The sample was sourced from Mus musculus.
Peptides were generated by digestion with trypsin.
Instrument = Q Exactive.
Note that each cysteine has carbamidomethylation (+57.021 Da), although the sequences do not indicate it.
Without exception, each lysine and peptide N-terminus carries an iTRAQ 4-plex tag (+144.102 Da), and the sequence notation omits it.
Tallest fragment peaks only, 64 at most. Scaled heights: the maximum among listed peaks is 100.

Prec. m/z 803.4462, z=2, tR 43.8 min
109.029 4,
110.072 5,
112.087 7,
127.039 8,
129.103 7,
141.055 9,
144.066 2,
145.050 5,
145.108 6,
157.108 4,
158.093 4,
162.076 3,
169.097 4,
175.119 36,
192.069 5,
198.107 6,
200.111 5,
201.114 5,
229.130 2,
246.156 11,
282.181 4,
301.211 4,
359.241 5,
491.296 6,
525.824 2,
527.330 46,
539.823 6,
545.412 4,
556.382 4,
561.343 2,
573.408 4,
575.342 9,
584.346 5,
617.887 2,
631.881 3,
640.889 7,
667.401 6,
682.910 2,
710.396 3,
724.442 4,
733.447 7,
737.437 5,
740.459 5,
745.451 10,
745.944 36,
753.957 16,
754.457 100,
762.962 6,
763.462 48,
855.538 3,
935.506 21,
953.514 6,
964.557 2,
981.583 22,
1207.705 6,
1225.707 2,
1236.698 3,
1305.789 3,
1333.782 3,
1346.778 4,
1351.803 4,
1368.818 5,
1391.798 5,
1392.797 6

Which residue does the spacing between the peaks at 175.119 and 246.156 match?
The gap is 71.037, which matches alanine (A), residue mass 71.037.

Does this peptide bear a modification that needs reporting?
Yes, as follows: phosphorylation on S8.

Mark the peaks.
112.087 Imm-R-NH3 | 145.108 whole tag | 157.108 y(1)-H2O | 158.093 y(1)-NH3 | 169.097 int(PA) | 175.119 y(1) | 229.130 y(2)-NH3 | 246.156 y(2) | 282.181 int(PAL) | 301.211 b(1) | 359.241 y(3) | 491.296 b(8)-H3PO4²⁺ | 527.330 y(5) | 539.823 b(9)-H3PO4²⁺ | 545.412 a(2) | 556.382 b(2)-NH3 | 573.408 b(2) | 575.342 b(10)-H3PO4²⁺ | 631.881 b(11)-H3PO4²⁺ | 667.401 b(12)-H3PO4²⁺ | 710.396 y(8)-H3PO4 | 754.457 precursor-H3PO4²⁺ | 855.538 b(6) | 935.506 y(11)-H3PO4 | 981.583 b(8)-H3PO4 | 1207.705 y(12)-H3PO4

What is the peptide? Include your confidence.
RKPGAGGS(+79.97)PALAR
Match probability: 99%

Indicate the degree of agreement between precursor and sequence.
The calculated value is m/z 803.4451, and the resulting error is +1.4 ppm.

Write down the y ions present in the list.
y1, y2, y3 and y5.